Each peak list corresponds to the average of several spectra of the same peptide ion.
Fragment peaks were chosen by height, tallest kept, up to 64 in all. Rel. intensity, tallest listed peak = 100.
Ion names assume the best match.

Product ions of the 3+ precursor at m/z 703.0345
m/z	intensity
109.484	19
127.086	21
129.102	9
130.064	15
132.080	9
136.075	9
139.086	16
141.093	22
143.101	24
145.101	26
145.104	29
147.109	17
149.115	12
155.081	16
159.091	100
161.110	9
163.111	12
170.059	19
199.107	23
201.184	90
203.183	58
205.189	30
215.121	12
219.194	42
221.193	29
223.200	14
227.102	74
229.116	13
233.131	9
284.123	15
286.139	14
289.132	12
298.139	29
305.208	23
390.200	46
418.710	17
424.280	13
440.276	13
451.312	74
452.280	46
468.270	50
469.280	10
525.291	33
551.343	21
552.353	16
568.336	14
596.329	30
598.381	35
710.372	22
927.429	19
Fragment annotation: 451.312: y1 | 598.381: y2 | 468.270: b1 | 525.291: b2 | 596.329: b3 | 710.372: b4 | 927.429: b6 | 440.276: a1 | 568.336: a3 | 284.123: int. GPE | 298.139: int. PEA | 136.075: Y immonium | 159.091: W immonium | 305.208: cleaved tag | 469.280: b1 13C
Candidate sequences:
1. (+304.21)-YGANC(+57.02)GPEAVWFK(+304.21) (prob. 99%)
Mods: an iTRAQ 8-plex tag on the N-terminus, carbamidomethylation on C5 and an iTRAQ 8-plex tag on K13; Formula: C83[13C]14H143N23[15N]2O25S; Theoretical neutral mass: 2106.0818 Da; Explained intensity: 36%; Bonds covered: 7 of 12

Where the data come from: The sample under study is from Arabidopsis thaliana. Fragmentation: HCD.